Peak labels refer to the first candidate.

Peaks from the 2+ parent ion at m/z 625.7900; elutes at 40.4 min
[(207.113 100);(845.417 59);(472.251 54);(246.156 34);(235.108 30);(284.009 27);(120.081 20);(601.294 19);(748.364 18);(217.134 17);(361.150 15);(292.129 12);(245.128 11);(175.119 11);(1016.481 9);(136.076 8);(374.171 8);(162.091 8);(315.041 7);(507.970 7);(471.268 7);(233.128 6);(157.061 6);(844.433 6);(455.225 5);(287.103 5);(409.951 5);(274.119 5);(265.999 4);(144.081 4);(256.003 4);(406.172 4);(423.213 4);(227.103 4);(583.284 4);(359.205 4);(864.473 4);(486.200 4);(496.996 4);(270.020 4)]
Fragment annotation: a2 (207.113) | y7 (845.417) | y4 (472.251) | y2 (246.156) | b2 (235.108) | F immonium (120.081) | y5 (601.294) | y6 (748.364) | internal PF-CO (217.134) | b3 (292.129) | internal PF (245.128) | y1 (175.119) | y9 (1016.481) | internal PFE (374.171) | y4-NH3 (455.225) | b3-H2O (274.119) | b4 (406.172) | y7 2+ (423.213) | internal EP (227.103) | y5-H2O (583.284) | b5-NH3 (486.200)
Candidate: SFGNPFEPQ[+0.9840]AR [0.90]
Bonds covered: 8 of 10 | Protein: Calcium/calmodulin-dependent protein kinase kinase 1 (CAMKK1, Q8N5S9) | Protein positions: 458-468 | Observed mass: 1249.565 Da | Order not fixed by the main ion series: S1-F2, P8-Q9

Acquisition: Source species: Homo sapiens. For digestion, trypsin was used. MS2 fragmentation method: HCD.